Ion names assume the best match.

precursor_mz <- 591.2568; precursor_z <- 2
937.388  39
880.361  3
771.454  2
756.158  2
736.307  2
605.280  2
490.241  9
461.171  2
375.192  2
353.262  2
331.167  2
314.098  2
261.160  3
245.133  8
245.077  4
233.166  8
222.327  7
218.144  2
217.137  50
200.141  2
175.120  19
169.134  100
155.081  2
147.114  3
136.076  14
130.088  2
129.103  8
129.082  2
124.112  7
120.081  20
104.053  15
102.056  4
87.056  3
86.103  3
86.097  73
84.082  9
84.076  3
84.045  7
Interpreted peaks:
| m/z | ion |
|---|---|
| 175.120 | y1 |
| 490.241 | y3 |
| 605.280 | y4 |
| 736.307 | y5 |
| 880.361 | y7 |
| 937.388 | y8 |
| 245.133 | b2 |
| 217.137 | a2 |
| 84.045 | Imm-E-H2O |
| 86.097 | Imm-L/I |
| 102.056 | Imm-E |
| 104.053 | Imm-M |
Suggested sequence: LMGGSMDWER
Match probability: 0.99
Not ruled out: none
PTMs: none
Precursor error: -1.2 ppm
Explained intensity: 52%
Bond coverage: 6 of 9
Protein match: Valine--tRNA ligase, mitochondrial (SMACR_05409, A0A8S8ZMW2)
Location: 261-270
Order not fixed by the main ion series: L1-M2, G4-S5, W8-E9

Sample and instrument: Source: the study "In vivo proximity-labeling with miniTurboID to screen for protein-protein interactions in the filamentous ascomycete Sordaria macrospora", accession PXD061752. Sample organism: Sordaria macrospora. Mycelium grown 3 days in BMM, biotin pulse; lysis, Strep-Tactin affinity capture of biotinylated proteins, SDS-PAGE, in-gel trypsin digestion, C18 StageTips; nanoLC C18 on Q Exactive HF, data-dependent top10 HCD; MaxQuant LFQ. The sample: material: mycelium, biotin affinity-enriched proteins; medium: Biomalt maize medium. Protein cleavage by trypsin. Source instrument: Q Exactive HF. Fragment peaks have been charge-reduced to 1+ wherever their charge could be determined.